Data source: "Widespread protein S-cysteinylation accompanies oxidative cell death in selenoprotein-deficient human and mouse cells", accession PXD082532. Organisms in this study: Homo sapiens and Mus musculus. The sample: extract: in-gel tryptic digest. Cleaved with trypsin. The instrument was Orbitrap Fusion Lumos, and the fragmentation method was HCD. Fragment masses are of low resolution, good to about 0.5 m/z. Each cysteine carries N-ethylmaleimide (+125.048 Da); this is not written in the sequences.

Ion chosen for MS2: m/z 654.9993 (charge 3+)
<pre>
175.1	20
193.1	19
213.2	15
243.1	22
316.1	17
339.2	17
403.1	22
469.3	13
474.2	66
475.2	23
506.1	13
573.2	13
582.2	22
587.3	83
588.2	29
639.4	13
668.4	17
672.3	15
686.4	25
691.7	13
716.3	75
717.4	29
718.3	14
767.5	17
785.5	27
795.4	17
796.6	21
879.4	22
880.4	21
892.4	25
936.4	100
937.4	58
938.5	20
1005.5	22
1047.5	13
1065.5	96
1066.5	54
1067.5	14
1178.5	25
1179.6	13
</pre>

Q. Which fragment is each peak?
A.
- 936.4: y7+
- 1065.5: y8+
- 587.3: y4+
- 716.3: y5+
- 474.2: y3+
- 937.4: y7+ isotope
- 1066.5: y8+ isotope
- 717.4: y5+ isotope
- 588.2: y4+ isotope
- 785.5: b8+
- 1178.5: y9+
- 686.4: b7+
- 475.2: y3+ isotope
- 403.1: y2+
- 879.4: y6+
- 175.1: y1+
- 668.4: b7-H2O+
- 1047.5: y8-H2O+
- 639.4: y10++
- 1179.6: y9+ isotope

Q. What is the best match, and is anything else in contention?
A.
1. IGLSVSEVIEGYEIACR: 99%

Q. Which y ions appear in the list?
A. y1, y2, y3, y4, y5, y6, y7, y8, y9 and y10.

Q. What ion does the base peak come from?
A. The peak at m/z 936.4 is assigned to y7+, which represents the last 7 residues (GYEIACR), charge 1+.

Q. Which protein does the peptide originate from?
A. T-complex protein 1 subunit theta (CCT8, P50990, Homo sapiens), residues 121 to 137.

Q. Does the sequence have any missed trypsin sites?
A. Zero missed sites.